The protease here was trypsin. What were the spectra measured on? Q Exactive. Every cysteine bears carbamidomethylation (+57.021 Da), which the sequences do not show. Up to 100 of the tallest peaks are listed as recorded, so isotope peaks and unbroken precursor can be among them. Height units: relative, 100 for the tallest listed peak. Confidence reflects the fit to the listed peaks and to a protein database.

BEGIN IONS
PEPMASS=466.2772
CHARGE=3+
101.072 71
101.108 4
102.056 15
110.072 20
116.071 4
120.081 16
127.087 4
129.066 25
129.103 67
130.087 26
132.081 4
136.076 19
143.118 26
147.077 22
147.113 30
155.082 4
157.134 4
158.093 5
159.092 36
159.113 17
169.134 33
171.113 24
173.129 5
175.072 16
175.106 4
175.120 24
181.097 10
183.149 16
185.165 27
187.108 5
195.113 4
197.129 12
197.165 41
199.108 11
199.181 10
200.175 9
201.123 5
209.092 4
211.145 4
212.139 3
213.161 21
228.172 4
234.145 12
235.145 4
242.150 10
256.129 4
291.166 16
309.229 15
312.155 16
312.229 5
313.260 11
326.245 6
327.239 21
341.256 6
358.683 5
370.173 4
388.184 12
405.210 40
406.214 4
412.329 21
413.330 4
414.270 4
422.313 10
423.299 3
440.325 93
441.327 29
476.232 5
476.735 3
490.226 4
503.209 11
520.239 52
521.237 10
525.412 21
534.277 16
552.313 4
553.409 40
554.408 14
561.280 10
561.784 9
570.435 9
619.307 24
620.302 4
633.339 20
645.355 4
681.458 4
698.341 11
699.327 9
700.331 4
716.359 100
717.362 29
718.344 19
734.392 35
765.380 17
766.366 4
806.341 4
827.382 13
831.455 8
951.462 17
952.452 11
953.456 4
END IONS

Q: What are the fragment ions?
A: 147.113 y1, 234.145 y2, 291.166 y3, 405.210 y4, 520.239 y5, 619.307 y6, 716.359 y7, 358.683 y7++, 228.172 b2, 327.239 b3, 440.325 b4, 553.409 b5, 681.458 b6, 129.103 y1-H2O, 130.087 y1-NH3, 388.184 y4-NH3, 503.209 y5-NH3, 698.341 y7-H2O, 699.327 y7-NH3, 827.382 y8-NH3, 211.145 b2-NH3, 309.229 b3-H2O, 422.313 b4-H2O, 423.299 b4-NH3, 101.108 a1, 200.175 a2, 412.329 a4, 525.412 a5, 312.155 int. PVD, 312.229 int. VVI, 326.245 int. VII, 101.072 imm. Q, 406.214 y4 M+1, 413.330 a4 M+1, 441.327 b4 M+1, 554.408 b5 M+1, 700.331 y7-NH3 M+1, 717.362 y7 M+1

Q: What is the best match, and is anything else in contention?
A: KVVIIQPVDNGSK [confident, 99%]